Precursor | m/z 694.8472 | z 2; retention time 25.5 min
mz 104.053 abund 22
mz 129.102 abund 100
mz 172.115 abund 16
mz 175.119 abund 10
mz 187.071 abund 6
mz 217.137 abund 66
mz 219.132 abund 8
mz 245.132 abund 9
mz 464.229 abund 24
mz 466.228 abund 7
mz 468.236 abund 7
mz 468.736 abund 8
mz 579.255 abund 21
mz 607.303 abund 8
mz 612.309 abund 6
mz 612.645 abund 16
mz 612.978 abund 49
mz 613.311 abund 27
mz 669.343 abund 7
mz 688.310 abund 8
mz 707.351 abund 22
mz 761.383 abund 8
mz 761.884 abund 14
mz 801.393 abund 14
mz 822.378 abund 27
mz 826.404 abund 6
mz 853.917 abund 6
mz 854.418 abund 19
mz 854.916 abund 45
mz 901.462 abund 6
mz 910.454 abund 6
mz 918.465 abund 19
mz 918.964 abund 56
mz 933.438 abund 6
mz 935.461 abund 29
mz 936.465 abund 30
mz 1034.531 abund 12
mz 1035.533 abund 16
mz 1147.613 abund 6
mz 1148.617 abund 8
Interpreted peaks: 129.102 -> y1-18 | 104.053 -> immonium M
Peptide: SGASSLTELAHMGK
Match confidence: tentative, 60%
Alternative assignments: something else [tentative, 40%]
Measured neutral mass: 1387.680 Da
Likely interfering peptide: MIKGEGQGMLVLDKDMSAR (3+), giving 175.119 -> y1 | 245.132 -> b2 | 464.229 -> y4 | 579.255 -> y5 | 707.351 -> y6 | 801.393 -> b8 | 822.378 -> y7 | 935.461 -> y8 | 1034.531 -> y9 | 1147.613 -> y10

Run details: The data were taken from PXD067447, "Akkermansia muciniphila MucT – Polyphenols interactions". The sample was obtained from Akkermansia muciniphila ATCC BAA-835. The sample: strain: MucT (ATCC BAA-835); material: cells; medium: basal medium; treatment: vehicle control; time: 12 h. Digestion protease: trypsin. Mass spectrometer Orbitrap Exploris 480, fragmentation HCD.